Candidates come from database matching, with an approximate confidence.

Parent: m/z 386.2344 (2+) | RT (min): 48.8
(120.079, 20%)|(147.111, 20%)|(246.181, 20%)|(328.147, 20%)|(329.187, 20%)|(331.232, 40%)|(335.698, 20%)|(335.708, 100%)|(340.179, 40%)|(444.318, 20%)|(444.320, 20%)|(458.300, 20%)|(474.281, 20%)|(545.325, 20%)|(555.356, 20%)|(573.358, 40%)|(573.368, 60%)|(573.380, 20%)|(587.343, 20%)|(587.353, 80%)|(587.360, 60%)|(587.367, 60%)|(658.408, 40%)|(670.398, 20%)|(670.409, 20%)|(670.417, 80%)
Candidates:
1) TPELLAK 99%
Modifications: none
Monoisotopic mass: 770.4538 Da
Share of listed intensity explained: 37%
Bond coverage: 5 of 6
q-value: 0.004
Precursor neutral mass: 770.454 Da
Residues whose order the peaks leave open: L5-A6
Peak annotations:
335.708: y(6)++
670.417: y(6)
331.232: y(3)
573.358: y(5)
147.111: y(1)
328.147: b(3)
444.318: y(4)
555.356: y(5)-H2O

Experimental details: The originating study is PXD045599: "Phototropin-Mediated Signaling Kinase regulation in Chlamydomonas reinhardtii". The sample derives from Chlamydomonas reinhardtii. Protein cleavage by trypsin. Analysis was carried out on TripleTOF 5600.